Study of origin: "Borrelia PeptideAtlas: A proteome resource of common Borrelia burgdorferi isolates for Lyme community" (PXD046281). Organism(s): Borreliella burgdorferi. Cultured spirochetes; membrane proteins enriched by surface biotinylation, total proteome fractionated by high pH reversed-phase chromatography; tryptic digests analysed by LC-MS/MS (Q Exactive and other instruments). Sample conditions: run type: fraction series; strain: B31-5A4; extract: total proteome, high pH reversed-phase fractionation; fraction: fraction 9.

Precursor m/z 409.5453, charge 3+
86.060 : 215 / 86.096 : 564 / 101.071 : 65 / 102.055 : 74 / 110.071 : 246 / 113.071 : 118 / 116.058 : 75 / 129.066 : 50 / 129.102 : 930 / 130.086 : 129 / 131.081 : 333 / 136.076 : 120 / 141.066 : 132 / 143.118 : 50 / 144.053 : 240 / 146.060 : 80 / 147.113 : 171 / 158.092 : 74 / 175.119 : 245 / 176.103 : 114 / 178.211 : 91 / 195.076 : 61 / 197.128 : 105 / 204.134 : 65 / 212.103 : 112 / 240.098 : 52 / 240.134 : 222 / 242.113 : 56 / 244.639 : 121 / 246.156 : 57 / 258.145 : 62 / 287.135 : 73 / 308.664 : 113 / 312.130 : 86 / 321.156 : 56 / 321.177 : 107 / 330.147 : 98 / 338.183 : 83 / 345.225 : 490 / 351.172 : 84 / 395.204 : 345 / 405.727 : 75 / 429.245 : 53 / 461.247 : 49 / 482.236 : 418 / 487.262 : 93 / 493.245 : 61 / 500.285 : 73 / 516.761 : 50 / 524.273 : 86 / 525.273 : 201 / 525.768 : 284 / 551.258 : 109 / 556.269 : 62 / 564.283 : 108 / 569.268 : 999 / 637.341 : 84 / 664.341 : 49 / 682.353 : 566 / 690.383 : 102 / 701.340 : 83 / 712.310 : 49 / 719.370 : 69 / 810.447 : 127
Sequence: no reliable match
Measured neutral mass: 1225.614 Da